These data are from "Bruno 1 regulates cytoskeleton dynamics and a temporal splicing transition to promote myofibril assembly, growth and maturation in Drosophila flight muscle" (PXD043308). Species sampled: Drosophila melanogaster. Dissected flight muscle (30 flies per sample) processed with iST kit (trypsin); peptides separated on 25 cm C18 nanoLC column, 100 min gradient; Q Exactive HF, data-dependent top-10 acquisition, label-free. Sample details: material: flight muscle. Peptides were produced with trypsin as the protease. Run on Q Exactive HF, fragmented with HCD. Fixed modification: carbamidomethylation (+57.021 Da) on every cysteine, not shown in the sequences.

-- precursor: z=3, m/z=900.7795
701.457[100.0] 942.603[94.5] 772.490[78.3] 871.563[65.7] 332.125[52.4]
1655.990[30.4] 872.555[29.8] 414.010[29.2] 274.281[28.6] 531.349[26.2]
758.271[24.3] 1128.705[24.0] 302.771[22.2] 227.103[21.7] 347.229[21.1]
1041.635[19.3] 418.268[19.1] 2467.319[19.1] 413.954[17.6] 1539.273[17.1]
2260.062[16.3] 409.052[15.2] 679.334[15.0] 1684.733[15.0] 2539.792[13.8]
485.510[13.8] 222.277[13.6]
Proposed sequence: DSFCTFNDDIQGTASVAVAGLLASLK - 0.90
Elemental formula: C117H186N30O41S
Precursor mass error: +2.0 ppm
Cleavages seen: 9 of 25
Residues whose order the peaks leave open: D1-F6, N7-A14, S15-V16, G20-L21, S24-K26
Fragment ions:
* 332.125 = b3-H2O
* 347.229 = y3
* 418.268 = y4
* 531.349 = y5
* 701.457 = y7
* 758.271 = b6
* 772.490 = y8
* 871.563 = y9
* 942.603 = y10
* 1128.705 = y12